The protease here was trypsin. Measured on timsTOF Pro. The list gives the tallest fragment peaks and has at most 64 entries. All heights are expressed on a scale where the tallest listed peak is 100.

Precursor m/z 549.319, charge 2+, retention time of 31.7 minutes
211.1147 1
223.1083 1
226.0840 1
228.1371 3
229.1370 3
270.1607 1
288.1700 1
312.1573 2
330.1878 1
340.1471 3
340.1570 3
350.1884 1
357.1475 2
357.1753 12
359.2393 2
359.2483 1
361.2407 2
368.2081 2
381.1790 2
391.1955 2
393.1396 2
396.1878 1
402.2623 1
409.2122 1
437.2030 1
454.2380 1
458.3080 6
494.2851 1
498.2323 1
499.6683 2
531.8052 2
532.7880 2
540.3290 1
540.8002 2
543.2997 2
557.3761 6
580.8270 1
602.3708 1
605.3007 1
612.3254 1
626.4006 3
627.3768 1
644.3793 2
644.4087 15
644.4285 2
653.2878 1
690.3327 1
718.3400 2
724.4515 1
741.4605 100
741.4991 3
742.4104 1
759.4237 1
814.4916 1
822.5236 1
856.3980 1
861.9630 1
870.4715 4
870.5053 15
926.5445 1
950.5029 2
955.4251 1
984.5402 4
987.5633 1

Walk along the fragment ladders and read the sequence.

Precursor: m/z 549.319; charge: 2+; neutral mass: 1096.623 Da.

Here is the y series, read from the C-terminus and starting from water plus a proton (19.018):
y(n) 359.2393: +340.2215 = an unassigned stretch
y(n) 458.3080: +99.0687 = V
y(n) 557.3761: +99.0681 = V
y(n) 644.4087: +87.0326 = S
y(n) 741.4605: +97.0518 = P
y(n) 870.5053: +129.0448 = E
y(n) 984.5402: +114.0349 = N
Last y -> MH+ (whole peptide): 113.09 = L/I

The b ladder begins at 1.007 (a proton) and is read from the N-terminus:
b2 228.1371: +227.1298 = a gap consistent with A + R, or L/I + N, or Q + V
b3 357.1753: +129.0382 = E

Together the steps give LNEPSVV{340.2215}, with each open stretch written as its mass. L = Leu or Ile.

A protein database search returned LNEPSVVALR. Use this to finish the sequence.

Gap 340.2215 -> ALR (340.222)
The whole peptide comes to 1096.624 Da, against 1096.623 measured.

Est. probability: 99%
Peak labels: 741.4605 y7; 870.5053 y8; 644.4087 y6; 357.1753 b3; 458.3080 y4; 557.3761 y5; 984.5402 y9; 340.1471 b3-NH3; 626.4006 y6-H2O; 228.1371 b2; 359.2393 y3; 540.8002 precursor-NH3²⁺; 437.2030 b4-NH3; 627.3768 y6-NH3